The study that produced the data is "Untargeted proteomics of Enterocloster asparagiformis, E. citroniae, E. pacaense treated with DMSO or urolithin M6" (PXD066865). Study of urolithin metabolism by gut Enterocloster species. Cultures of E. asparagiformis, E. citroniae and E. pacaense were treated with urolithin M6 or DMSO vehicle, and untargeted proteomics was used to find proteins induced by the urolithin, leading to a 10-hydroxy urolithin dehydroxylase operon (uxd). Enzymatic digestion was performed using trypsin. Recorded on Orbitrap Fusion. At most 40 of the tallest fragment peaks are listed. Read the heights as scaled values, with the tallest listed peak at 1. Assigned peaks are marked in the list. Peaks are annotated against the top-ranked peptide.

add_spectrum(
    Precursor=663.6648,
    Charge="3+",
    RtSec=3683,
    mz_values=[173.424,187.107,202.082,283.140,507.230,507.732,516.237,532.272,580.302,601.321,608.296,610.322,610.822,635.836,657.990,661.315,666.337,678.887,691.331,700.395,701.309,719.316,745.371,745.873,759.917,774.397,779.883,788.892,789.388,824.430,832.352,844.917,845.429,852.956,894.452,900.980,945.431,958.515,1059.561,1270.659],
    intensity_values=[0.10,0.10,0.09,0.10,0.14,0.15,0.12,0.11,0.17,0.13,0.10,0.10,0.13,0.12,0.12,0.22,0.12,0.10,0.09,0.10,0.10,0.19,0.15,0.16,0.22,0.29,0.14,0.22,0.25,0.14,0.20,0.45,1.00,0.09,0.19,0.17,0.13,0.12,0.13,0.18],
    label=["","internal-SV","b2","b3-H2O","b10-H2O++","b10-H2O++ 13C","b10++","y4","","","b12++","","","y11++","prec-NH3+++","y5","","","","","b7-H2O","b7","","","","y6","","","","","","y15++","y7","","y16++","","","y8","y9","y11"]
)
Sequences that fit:
1) NSVGHSHPNTIALEEVER - firm, 99%
Mods: none; Formula: C83H133N27O30; Mass error: +0.7 ppm; Intensity explained: 58%; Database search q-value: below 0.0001; Species: Enterocloster citroniae; Precursor neutral mass: 1987.973 Da; Stretches of unproven order: N1-S2, G4-H7, P8-N9, E15-R18